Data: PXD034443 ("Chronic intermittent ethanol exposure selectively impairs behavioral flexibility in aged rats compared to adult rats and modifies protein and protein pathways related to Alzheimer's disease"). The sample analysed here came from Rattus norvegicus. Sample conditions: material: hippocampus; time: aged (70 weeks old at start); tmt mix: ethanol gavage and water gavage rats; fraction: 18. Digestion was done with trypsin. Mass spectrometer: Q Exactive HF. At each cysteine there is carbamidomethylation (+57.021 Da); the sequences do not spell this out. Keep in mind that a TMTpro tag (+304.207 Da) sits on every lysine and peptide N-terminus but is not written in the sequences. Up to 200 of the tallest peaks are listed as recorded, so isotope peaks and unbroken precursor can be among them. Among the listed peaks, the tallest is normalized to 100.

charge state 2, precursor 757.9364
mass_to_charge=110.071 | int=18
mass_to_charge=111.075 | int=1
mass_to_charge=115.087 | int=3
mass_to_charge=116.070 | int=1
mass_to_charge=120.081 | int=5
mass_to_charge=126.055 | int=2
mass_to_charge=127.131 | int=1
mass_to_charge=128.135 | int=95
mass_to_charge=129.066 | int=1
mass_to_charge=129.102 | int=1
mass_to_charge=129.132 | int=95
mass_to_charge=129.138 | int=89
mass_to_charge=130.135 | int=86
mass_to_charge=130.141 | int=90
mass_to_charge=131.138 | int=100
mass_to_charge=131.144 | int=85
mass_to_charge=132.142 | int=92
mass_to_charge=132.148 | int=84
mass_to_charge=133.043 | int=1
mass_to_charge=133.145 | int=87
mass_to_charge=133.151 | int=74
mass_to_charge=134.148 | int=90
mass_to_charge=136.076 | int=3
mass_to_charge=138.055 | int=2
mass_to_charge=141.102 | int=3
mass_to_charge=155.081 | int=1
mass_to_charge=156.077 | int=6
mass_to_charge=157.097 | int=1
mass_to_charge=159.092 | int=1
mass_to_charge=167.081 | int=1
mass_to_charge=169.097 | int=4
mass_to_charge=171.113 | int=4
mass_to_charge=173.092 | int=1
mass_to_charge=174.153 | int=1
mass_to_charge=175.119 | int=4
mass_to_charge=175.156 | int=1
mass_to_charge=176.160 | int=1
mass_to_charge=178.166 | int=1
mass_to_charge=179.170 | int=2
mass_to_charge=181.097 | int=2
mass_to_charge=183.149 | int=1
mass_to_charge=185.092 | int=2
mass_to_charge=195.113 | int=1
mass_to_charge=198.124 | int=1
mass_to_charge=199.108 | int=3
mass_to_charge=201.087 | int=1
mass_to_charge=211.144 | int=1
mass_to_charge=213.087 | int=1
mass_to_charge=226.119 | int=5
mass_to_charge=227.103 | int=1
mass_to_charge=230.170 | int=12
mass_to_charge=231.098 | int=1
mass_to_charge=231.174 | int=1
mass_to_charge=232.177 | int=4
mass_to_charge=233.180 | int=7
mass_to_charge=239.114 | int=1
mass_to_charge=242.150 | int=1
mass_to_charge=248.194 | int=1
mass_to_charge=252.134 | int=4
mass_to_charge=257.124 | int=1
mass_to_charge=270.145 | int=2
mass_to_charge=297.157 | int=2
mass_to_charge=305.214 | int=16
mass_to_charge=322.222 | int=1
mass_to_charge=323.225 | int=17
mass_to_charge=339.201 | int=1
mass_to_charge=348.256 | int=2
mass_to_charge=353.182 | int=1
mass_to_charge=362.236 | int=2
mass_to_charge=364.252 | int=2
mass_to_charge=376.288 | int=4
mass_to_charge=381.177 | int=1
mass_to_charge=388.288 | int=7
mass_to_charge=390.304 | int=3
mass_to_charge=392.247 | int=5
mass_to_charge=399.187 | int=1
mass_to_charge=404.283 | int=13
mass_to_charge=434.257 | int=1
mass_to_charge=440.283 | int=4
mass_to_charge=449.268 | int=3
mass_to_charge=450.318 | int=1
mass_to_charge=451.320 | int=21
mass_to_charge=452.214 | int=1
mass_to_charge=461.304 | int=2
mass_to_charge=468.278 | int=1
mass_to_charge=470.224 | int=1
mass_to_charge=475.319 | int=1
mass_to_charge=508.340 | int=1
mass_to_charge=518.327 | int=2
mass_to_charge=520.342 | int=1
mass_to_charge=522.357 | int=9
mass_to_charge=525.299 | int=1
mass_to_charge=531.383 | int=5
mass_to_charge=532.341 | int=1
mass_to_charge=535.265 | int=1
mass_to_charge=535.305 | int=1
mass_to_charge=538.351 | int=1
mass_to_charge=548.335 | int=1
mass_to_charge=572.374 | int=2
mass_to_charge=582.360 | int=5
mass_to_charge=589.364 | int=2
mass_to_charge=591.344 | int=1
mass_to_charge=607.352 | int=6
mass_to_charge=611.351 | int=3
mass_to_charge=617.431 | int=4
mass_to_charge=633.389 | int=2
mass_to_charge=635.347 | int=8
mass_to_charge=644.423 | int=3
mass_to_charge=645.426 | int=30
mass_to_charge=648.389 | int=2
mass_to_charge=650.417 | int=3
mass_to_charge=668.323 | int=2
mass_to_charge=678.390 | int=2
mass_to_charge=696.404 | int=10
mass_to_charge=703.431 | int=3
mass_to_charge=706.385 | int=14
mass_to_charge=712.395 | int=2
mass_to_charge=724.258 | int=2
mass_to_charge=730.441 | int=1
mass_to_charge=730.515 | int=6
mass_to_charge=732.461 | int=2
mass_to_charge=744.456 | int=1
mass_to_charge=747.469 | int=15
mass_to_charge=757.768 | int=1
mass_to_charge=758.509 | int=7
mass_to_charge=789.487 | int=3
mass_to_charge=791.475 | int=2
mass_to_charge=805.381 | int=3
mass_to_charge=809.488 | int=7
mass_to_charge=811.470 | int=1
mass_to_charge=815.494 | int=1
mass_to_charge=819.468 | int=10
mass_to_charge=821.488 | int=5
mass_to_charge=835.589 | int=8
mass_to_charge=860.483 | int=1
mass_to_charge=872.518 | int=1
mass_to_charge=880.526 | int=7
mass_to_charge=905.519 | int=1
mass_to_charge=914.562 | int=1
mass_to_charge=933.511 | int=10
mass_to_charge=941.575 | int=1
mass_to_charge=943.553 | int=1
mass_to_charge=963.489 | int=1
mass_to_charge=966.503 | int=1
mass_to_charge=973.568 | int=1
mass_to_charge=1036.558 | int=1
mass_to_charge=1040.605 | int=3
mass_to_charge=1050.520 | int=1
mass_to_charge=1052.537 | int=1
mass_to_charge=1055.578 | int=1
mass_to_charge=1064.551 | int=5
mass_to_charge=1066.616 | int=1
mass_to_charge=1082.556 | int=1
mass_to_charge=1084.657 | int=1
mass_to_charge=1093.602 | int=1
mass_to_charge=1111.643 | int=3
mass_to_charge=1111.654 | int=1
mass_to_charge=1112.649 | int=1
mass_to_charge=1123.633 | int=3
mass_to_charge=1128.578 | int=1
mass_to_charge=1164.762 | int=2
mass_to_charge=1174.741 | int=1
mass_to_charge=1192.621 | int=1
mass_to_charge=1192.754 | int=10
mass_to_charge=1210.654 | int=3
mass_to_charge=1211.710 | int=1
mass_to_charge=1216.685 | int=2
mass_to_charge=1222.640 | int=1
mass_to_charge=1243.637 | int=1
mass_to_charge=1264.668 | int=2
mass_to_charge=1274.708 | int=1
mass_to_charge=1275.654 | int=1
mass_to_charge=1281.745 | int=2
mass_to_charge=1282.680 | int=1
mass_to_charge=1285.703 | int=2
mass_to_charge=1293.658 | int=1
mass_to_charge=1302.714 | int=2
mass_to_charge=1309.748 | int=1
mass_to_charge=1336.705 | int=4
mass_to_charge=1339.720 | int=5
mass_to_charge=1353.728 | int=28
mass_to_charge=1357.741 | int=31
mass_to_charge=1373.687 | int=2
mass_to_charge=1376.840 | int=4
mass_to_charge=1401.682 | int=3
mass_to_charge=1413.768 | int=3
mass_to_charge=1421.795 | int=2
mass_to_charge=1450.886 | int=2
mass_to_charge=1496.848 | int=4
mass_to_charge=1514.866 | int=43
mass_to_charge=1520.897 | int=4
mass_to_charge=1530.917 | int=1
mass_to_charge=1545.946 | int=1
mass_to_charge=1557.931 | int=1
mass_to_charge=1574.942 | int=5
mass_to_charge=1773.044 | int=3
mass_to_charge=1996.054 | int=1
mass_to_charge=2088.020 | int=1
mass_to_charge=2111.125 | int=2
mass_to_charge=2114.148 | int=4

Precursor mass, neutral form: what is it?
M = (m/z − 1.00728) × 2 = 1513.858 Da.

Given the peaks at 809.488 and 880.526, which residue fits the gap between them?
Here the gap is 71.038, a match for alanine (A) with its residue mass of 71.037.

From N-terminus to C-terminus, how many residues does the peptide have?
8 residues long.

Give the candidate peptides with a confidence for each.
SGWALNMK
Conf.: firm, 99%

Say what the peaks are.
451.32 y1 +K; 582.36 y2 +M; 696.40 y3 +N; 809.49 y4 +L; 880.53 y5 +A; 1123.63 y7 +GW; 392.25 b1 +S; 449.27 b2 +G; 635.35 b3 +W; 706.39 b4 +A; 819.47 b5 +L; 933.51 b6 +N; 1064.55 b7 +M; 678.39 y3-18; 791.48 y4-18; 364.25 a1; 607.35 a3; 905.52 a6; 1036.56 a7; 1514.87 precursor; 159.09 imm W; 305.21 whole tag; 127.13 tag reporter; 128.14 tag reporter; 129.13 tag reporter; 129.14 tag reporter; 130.14 tag reporter; 130.14 tag reporter; 131.14 tag reporter; 131.14 tag reporter; 132.14 tag reporter; 132.15 tag reporter; 133.15 tag reporter; 133.15 tag reporter; 134.15 tag reporter

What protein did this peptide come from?
Tyrosine-protein kinase CSK (Csk, P32577), residues 186 to 193.

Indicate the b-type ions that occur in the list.
b1, b2, b3, b4, b5, b6 and b7.